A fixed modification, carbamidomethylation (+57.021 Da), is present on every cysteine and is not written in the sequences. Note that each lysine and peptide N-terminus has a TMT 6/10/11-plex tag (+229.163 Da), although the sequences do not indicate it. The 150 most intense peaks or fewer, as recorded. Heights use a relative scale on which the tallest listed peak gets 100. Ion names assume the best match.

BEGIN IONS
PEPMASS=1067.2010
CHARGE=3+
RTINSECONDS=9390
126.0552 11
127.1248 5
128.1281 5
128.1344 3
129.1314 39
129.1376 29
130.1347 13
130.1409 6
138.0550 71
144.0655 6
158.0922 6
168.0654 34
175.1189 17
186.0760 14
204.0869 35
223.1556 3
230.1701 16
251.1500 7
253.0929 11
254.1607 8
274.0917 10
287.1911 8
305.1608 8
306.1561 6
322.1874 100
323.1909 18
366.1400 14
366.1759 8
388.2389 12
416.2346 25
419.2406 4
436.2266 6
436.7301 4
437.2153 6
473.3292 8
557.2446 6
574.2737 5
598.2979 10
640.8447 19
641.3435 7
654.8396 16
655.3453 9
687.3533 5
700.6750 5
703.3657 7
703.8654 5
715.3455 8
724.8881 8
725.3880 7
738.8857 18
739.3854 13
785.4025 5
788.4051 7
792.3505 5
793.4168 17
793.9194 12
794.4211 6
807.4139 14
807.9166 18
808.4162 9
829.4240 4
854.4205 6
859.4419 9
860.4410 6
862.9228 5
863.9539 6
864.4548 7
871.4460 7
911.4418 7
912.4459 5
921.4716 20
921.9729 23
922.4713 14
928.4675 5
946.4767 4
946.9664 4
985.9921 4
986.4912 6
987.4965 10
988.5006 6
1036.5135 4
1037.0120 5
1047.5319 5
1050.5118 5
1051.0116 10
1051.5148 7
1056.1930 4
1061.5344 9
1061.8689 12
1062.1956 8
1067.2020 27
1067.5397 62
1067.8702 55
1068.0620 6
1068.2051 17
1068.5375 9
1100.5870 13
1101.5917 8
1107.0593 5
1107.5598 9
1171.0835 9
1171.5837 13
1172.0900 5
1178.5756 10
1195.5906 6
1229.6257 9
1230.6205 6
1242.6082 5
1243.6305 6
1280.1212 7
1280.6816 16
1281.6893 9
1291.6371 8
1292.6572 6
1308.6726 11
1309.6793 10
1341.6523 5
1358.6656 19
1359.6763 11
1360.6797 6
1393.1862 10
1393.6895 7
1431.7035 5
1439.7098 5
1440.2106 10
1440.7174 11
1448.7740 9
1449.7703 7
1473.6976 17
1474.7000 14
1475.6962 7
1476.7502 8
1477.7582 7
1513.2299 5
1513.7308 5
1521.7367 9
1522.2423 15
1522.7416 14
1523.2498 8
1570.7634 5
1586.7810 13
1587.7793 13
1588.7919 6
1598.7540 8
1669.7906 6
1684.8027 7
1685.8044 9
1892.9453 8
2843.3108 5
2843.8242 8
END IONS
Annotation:
y1	175.1189
y2	322.1874
y3	437.2153
y4	574.2737
y5	687.3533
y6	788.4051
y7	859.4419
y8	987.4965
y9	1100.5870
y10	1229.6257
y11	1358.6656
y12	1473.6976
y13	1586.7810
b1	287.1911
b2	416.2346
b5	715.3455
b6	871.4460
b6^2	436.2266
b7	928.4675
b10	1195.5906
b10^2	598.2979
b11	1308.6726
b11^2	654.8396
b12^2	703.3657
b13	1476.7502
b13^2	738.8857
b14^2	807.4139
b15^2	863.9539
b16^2	921.4716
b17^2	985.9921
b18^2	1050.5118
b19^2	1107.0593
b20^2	1171.0835
b25^2	1439.7098
y1-NH3	158.0922
y2-NH3	305.1608
y4-NH3	557.2446
y11-NH3	1341.6523
b6-NH3	854.4205
b7-NH3	911.4418
b11-NH3	1291.6371
a2	388.2389
a11	1280.6816
a13	1448.7740
p-NH3^3	1061.5344
p^3	1067.2020
int. HL-CO	223.1556
int. HL	251.1500
int. HD	253.0929
int. PAH	306.1561
int. HLD	366.1759
int. LPAH	419.2406
intact tag	230.1701
tag reporter	127.1248
tag reporter	128.1281
tag reporter	128.1344
tag reporter	129.1314
tag reporter	129.1376
tag reporter	130.1347
tag reporter	130.1409
y2 iso1	323.1909
b6^2 iso1	436.7301
b11^2 iso1	655.3453
b12^2 iso1	703.8654
b13^2 iso1	739.3854
b14^2 iso1	807.9166
b14^2 iso2	808.4162
y7 iso1	860.4410
b15^2 iso1	864.4548
b7-NH3 iso1	912.4459
b16^2 iso1	921.9729
b16^2 iso2	922.4713
b17^2 iso1	986.4912
y8 iso1	988.5006
b18^2 iso1	1051.0116
b18^2 iso2	1051.5148
p-NH3^3 iso1	1061.8689
p-NH3^3 iso2	1062.1956
p^3 iso1	1067.5397
p^3 iso2	1067.8702
p^3 iso3	1068.2051
y9 iso1	1101.5917
b19^2 iso1	1107.5598
b20^2 iso1	1171.5837
b20^2 iso2	1172.0900
y10 iso1	1230.6205
a11 iso1	1281.6893
b11 iso1	1309.6793
y11 iso1	1359.6763
y11 iso2	1360.6797
b25^2 iso1	1440.2106
b25^2 iso2	1440.7174
a13 iso1	1449.7703
y12 iso1	1474.7000
y12 iso2	1475.6962
b13 iso1	1477.7582
y13 iso1	1587.7793
y13 iso2	1588.7919
Best match: GEP[Oxidation]GERGPP[Oxidation]GLPAHLDEELQATLHDFR
Match confidence: moderate
Precursor neutral mass: 3198.581 Da

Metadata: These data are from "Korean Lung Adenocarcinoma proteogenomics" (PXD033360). Organism(s): Homo sapiens. Sample details: material: lung tissue; clinical group: never-smoker lung adenocarcinoma without EGFR or ALK alteration; extract: tryptic peptides, high-pH reversed-phase fraction, global proteome; fraction: 17. Proteolysis was carried out with trypsin. Instrument and fragmentation method: Q Exactive, HCD.